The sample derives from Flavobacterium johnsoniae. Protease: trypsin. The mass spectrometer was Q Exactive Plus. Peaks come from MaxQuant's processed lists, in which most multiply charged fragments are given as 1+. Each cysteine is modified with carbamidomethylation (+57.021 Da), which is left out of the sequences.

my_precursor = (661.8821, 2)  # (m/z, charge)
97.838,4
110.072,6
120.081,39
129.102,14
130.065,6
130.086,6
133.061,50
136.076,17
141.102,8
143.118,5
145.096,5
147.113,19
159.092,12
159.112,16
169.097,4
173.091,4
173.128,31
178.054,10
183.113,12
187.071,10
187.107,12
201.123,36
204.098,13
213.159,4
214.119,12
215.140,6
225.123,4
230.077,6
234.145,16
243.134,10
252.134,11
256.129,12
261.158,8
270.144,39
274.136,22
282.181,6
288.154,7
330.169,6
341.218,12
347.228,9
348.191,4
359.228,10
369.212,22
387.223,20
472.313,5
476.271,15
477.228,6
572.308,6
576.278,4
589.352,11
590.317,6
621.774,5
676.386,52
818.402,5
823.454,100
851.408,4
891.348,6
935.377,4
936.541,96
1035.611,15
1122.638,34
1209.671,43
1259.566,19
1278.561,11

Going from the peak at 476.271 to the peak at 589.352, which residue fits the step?
The interval measures 113.081 and matches leucine or isoleucine (L/I), residue mass 113.084.

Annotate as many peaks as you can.
147.113	y1 +K
234.145	y2 +S
347.228	y3 +I
476.271	y4 +E
589.352	y5 +I
676.386	y6 +S
823.454	y7 +F
936.541	y8 +L
1035.611	y9 +V
1122.638	y10 +S
1209.671	y11 +S
201.123	b2 +IS
288.154	b3 +S
387.223	b4 +V
129.102	y1-H2O
130.086	y1-NH3
183.113	b2-H2O
270.144	b3-H2O
369.212	b4-H2O
173.128	a2
359.228	a4
159.112	internal-SV-CO
169.097	internal-SV-H2O
187.107	internal-SV
213.159	internal-VL
215.140	internal-IE-CO
225.123	internal-IE-H2O
243.134	internal-IE
261.158	internal-LF
348.191	internal-LFS
120.081	imm F

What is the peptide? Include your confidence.
ISSVLFSIEISK
Estimated confidence: 99%

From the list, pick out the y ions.
y1, y2, y3, y4, y5, y6, y7, y8, y9, y10 and y11.

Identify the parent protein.
Nuclear transport factor 2 family protein (SAMN05444388_108174, A0A1M5RJD6), residues 149 to 160.

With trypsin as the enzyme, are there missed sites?
None present.

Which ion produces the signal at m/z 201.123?
The ion b2 gives the peak at m/z 201.123; it corresponds to the first 2 residues (IS), charge 1+.